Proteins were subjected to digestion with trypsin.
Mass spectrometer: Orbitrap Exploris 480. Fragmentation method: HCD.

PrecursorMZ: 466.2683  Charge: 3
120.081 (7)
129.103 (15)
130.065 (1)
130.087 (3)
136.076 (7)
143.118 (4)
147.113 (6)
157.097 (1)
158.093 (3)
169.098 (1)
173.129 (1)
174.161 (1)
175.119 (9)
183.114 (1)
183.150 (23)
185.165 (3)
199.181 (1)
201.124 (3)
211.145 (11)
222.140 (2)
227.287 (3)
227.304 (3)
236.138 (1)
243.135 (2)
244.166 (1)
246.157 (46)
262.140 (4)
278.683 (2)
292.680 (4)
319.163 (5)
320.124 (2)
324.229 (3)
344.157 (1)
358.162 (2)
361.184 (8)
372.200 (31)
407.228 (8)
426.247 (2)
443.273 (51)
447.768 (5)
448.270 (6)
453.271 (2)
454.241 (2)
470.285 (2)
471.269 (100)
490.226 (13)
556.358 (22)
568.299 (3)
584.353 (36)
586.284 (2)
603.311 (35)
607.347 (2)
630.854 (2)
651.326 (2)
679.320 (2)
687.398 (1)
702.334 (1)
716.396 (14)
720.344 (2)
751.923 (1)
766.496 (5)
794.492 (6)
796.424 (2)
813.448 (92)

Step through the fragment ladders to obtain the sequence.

For precursor m/z 466.2683 and charge 3+: neutral mass 1395.783 Da.

Series: y; read from: C-terminus; start: water plus a proton (19.018):
y1 175.119: +156.101 = R
y2 246.157: +71.038 = A
y3 361.184: +115.027 = D
y4 490.226: +129.042 = E
y5 603.311: +113.085 = L/I
y6 716.396: +113.085 = L/I
y7 813.448: +97.052 = P
What remains between the final y ion and the whole peptide (MH+)? 583.34 = an open gap

b series, N-terminal end first, starting from the mass of a proton (1.007):
b 372.200: +371.193 = an open gap
b 471.269: +99.069 = V
b 584.353: +113.084 = L/I
b 794.492: +210.139 = a gap that may be L/I + P (this step gives no order)

Result: <371.193>VLPLLEDAR, incomplete where a mass is shown. Mass does not tell L from I, so L stands for either.

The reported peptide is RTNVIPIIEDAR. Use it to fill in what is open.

- RTN: calculated 371.192, observed 371.193
Total: 1395.783 Da calculated, 1395.783 Da from the precursor.

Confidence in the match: secure
Marked peaks: y1-NH3 = 158.093; y1 = 175.119; internal IP-CO = 183.150; internal IP = 211.145; b4(2+) = 236.138; internal IE = 243.135; y2 = 246.157; b5(2+) = 292.680; internal IPI = 324.229; y3-NH3 = 344.157; internal IED = 358.162; y3 = 361.184; b3 = 372.200; y7(2+) = 407.228; a4 = 443.273; internal PIIE = 453.271; b4-NH3 = 454.241; b4 = 471.269; y4 = 490.226; a5 = 556.358; internal PIIED = 568.299; b5 = 584.353; y5-NH3 = 586.284; y5 = 603.311; y6 = 716.396; a7 = 766.496; b7 = 794.492; y7-NH3 = 796.424; y7 = 813.448